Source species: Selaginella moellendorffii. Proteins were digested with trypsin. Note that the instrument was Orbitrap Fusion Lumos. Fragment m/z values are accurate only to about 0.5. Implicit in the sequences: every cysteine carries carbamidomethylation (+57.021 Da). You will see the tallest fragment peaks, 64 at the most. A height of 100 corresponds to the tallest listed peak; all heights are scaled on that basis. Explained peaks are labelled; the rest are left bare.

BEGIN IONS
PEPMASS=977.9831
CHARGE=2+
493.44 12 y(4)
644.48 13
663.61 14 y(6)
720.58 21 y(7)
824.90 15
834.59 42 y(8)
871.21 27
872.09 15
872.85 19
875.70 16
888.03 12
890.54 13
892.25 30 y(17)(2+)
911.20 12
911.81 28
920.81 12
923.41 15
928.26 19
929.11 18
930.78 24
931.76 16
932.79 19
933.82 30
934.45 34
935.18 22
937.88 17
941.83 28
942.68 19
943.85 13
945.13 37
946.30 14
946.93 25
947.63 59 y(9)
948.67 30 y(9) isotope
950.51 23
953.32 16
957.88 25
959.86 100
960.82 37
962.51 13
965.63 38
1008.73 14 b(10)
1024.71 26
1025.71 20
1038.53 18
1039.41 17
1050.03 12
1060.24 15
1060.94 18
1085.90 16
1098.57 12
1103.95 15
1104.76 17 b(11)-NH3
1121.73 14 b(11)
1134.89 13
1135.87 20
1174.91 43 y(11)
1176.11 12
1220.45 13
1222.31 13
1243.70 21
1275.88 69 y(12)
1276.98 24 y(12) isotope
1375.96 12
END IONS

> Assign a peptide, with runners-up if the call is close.
#1 TASYGTVTNIINGGLECGK 0.99

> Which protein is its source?
Chitin-binding type-1 domain-containing protein (SELMODRAFT_269217, D8SUW5), residues 256 to 274.

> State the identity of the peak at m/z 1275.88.
Identity of m/z 1275.88: y(12) - the last 12 residues (TNIINGGLECGK), charge 1+.